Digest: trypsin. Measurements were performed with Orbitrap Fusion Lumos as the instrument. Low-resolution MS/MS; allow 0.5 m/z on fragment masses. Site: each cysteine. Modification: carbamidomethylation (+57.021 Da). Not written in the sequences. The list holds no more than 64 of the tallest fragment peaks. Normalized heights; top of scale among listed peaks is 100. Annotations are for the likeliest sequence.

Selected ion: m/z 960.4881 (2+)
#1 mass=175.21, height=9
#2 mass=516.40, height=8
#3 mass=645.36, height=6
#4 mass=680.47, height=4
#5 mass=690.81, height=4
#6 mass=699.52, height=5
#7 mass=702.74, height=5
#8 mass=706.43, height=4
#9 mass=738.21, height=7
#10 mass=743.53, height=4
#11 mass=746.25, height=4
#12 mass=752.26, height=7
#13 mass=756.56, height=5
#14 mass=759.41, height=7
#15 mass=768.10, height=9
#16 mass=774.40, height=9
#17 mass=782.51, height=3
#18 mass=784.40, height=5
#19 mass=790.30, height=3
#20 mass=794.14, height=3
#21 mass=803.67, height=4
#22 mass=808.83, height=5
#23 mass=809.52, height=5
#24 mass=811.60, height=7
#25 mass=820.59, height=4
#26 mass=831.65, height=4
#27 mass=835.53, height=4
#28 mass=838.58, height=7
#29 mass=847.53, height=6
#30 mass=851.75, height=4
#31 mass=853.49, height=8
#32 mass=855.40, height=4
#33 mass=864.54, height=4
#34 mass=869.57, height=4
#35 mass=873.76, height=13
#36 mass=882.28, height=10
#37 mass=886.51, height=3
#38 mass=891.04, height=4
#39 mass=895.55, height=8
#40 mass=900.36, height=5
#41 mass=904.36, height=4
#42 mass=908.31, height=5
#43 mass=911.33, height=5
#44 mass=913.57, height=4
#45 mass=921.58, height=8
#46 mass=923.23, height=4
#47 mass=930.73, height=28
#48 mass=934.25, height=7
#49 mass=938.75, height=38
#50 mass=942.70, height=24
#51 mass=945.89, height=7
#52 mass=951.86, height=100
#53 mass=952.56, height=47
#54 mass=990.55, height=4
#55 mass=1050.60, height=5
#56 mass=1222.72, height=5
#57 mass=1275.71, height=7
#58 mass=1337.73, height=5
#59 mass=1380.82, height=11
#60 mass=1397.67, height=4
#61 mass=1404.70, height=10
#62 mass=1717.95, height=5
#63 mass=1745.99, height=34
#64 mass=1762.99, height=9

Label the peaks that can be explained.
prec-H2O++ = 951.86 | b(16)+ = 1745.99 | y(7)+ = 930.73 | b(16)++ = 873.76 | y(12)-NH3+ = 1380.82 | b(13)+ = 1404.70 | y(6)+ = 774.40 | y(13)++ = 768.10 | y(1)+ = 175.21 | b(9)+ = 853.49 | y(4)+ = 516.40 | b(12)+ = 1275.71 | y(14)++ = 811.60 | y(5)+ = 645.36 | a(16)+ = 1717.95 | y(12)++ = 699.52 | y(10)-NH3+ = 1222.72 | y(8)-NH3+ = 1050.60 | y(6)-H2O+ = 756.56 | y(7)-NH3+ = 913.57 | b(9)-H2O+ = 835.53 | b(10)+ = 990.55 | y(12)+ = 1397.67 | b(8)+ = 782.51

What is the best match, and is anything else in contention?
LNASHGTTAHREEVIER - very high

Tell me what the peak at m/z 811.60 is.
Ion: y(14)++. m/z: 811.60. Corresponds to the last 14 residues (SHGTTAHREEVIER), charge 2+.

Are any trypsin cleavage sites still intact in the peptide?
1; cleavage was missed after R11.

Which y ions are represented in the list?
y1, y4, y5, y6, y7, y12, y13 and y14.

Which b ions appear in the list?
b8, b9, b10, b12, b13 and b16.